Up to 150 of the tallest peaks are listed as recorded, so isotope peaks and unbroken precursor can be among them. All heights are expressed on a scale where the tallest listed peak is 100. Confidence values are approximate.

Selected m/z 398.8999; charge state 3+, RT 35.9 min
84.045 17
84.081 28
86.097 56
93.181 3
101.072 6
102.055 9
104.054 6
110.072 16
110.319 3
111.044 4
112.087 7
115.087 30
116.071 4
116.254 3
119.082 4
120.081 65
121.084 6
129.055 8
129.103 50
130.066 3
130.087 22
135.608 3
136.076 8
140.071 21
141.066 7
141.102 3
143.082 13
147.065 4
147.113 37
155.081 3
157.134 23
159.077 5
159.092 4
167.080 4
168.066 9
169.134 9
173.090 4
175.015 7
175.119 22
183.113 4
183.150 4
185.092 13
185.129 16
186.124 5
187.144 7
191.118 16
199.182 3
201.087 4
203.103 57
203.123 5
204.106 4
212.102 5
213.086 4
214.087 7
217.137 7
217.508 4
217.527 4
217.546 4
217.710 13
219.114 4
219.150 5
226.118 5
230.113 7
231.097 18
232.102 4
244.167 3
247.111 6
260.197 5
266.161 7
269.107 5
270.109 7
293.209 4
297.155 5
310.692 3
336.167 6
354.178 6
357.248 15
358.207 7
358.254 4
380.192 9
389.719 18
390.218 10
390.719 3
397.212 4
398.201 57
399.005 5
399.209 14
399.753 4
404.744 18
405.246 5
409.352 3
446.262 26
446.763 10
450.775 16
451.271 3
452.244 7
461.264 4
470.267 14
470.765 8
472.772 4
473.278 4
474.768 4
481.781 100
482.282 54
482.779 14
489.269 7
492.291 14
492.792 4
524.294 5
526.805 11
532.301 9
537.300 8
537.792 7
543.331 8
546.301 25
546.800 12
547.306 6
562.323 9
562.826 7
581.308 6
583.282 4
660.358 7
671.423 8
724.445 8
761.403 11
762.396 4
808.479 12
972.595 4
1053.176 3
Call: AALMHKWPLK
Match confidence: very high
Modified residues: none | Mass error: +3.0 ppm | Intensity explained: 27% | Source protein: E3 ubiquitin-protein ligase MYCBP2 (Mycbp2, Q7TPH6) | Residues: 348-357 | Taxon: Mus musculus | Precursor neutral mass: 1193.678 Da | Residues whose order the peaks leave open: none
Fragment matches:
84.081  immonium K-NH3
86.097  immonium L/I
104.054  immonium M
110.072  immonium H
115.087  a2
129.103  y1-H2O
130.087  y1-NH3
143.082  b2
147.113  y1
159.092  immonium W
260.197  y2
357.248  y3
358.254  y3 isotope
404.744  y6++
405.246  y6++ isotope
470.267  y7++
470.765  y7++ isotope
526.805  y8++
543.331  y4
562.323  y9++
562.826  y9++ isotope
583.282  internal-MHKW
671.423  y5
808.479  y6

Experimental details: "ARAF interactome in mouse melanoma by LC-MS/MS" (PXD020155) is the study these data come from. Species: Mus musculus. Conditions of this sample: strain: NRAS-mutated mouse melanoma cells; material: cultured melanoma cells; medium: HAM F-12 with 10% fetal bovine serum; extract: anti-ARAF immunoprecipitation, on-bead tryptic digest. Peptides were produced with trypsin as the protease. Peptides were fragmented with HCD and the spectra were recorded on Q Exactive HF-X.